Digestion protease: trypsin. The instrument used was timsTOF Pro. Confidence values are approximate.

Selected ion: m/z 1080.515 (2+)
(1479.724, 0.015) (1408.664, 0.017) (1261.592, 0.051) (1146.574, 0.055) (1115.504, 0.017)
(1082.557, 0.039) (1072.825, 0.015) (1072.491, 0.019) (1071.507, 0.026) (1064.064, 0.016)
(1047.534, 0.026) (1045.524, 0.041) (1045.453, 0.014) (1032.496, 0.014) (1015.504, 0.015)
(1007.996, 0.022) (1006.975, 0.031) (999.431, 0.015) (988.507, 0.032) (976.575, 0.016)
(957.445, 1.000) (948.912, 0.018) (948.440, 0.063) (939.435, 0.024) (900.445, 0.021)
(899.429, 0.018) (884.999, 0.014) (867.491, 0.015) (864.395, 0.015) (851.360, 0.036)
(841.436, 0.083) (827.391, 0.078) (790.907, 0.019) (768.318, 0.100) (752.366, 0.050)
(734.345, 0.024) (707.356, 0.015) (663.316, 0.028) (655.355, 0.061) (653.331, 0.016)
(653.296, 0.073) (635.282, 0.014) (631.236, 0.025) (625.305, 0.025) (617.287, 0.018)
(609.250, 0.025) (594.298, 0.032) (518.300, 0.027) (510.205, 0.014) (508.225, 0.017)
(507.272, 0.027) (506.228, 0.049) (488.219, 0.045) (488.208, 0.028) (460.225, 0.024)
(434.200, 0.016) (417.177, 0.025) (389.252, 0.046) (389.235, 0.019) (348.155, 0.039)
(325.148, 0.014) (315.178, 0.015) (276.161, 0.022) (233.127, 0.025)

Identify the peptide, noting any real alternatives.
FVPYSSAFDTGFWHELTR
Confidence in the match: confident

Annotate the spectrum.
y16^2+ 957.445, y6 841.436, y14^2+ 827.391, internal-PYSSAF 653.296, y16-H2O^2+ 948.440, y5 655.355, y9 1146.574, y10 1261.592, b7 752.366, internal-PYSSA 506.228, y3 389.252, y8 1045.524, internal-PYS 348.155, y7 988.507, b5 594.298, y17^2+ 1006.975, b6-H2O 663.316, y4 518.300, parent-H2O^2+ 1071.507, b7-H2O 734.345, y2 276.161, b8 899.429, y16-NH3^2+ 948.912, b10 1115.504, y11 1408.664, y12 1479.724

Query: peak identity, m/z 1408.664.
m/z: 1408.664 | Ion: y11 | Description: the last 11 residues (FDTGFWHELTR), charge 1+